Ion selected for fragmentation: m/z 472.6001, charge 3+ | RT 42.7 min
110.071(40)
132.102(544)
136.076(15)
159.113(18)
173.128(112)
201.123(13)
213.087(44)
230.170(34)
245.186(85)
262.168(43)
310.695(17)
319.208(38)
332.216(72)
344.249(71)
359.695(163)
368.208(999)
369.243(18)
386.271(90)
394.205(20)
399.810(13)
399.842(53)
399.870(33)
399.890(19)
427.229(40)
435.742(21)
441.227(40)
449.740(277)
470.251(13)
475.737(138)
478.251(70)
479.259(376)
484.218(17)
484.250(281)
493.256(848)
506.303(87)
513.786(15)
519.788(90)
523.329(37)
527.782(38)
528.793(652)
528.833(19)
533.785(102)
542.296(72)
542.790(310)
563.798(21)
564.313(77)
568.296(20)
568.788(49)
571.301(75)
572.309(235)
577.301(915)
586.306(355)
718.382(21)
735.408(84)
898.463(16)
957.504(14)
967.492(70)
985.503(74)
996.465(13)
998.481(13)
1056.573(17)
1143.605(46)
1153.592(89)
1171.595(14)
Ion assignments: y(1) (132.102), y(2) (245.186), y(3) (332.216), b(1) (386.271), b(2) (523.329), b(2)++ (262.168), b(3)++ (310.695), b(4) (735.408), b(4)++ (368.208), b(5)++ (449.740), b(6) (985.503), b(6)++ (493.256), b(7)++ (542.790), b(8) (1171.595), b(8)++ (586.306), b(2)-NH3 (506.303), b(4)-NH3 (718.382), b(4)-NH3++ (359.695), b(5)-NH3++ (441.227), b(6)-H2O (967.492), b(6)-H2O++ (484.250), b(7)-H2O++ (533.785), b(8)-H2O (1153.592), b(8)-H2O++ (577.301), a(6) (957.504), a(8) (1143.605), internal-SL-CO (173.128), internal-SL (201.123), internal-PD (213.087), immonium H (110.071), immonium Y (136.076), cleaved tag (230.170)
Peptide candidates:
1) [TMT6plex]-RHPDYSVSLL: very high
Modifications: a TMT 6/10/11-plex tag on the N-terminus
Molecular formula: C61[13C]4H103N16[15N]O18
Calculated mass: 1414.7772 Da
Mass error: +0.9 ppm
Bond coverage: 9 of 9
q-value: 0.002
Protein: Albumin (Alb, P02770)
Neutral mass: 1414.778 Da

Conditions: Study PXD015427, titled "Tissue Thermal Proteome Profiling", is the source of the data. The sample was obtained from Rattus norvegicus. The digest was prepared with trypsin. Fragmentation: HCD; instrument: Q Exactive.